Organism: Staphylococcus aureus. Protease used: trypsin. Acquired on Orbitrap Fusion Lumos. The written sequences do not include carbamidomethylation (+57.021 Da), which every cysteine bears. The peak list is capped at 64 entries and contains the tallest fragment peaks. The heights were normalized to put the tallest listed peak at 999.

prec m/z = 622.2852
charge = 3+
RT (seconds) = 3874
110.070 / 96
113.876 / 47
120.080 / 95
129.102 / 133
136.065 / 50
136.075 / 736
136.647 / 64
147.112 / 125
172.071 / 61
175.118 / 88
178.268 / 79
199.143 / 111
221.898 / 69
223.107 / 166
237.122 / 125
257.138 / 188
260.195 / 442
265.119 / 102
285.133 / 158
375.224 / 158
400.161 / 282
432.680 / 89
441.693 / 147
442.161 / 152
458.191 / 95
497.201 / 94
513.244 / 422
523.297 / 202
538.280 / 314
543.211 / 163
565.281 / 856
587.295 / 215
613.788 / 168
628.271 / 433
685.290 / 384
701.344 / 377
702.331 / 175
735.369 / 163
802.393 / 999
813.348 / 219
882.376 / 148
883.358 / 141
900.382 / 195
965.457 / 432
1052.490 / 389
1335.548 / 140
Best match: HFDLN[Deamidated]GQSYTYYDLK, probability 99%
Monoisotopic mass: 1863.8315 Da
Mass error: +1.2 ppm
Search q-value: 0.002
Neutral mass: 1863.834 Da
Residues the ladder does not order: H1-F2
Annotated peaks:
- y6, 802.39
- imm(Y), 136.08
- y2, 260.20
- b5, 628.27
- y7, 965.46
- b4, 513.24
- y8, 1052.49
- b6, 685.29
- y5, 701.34
- y4, 538.28
- b3, 400.16
- b7, 813.35
- b8, 900.38
- a2, 257.14
- y3, 375.22
- b2, 285.13
- int(YYD), 442.16
- b8-H2O, 882.38
- b8-H2O++, 441.69
- b8-NH3, 883.36
- y1-H2O, 129.10
- int(YT-CO), 237.12
- y1, 147.11
- int(YT), 265.12
- imm(H), 110.07
- imm(F), 120.08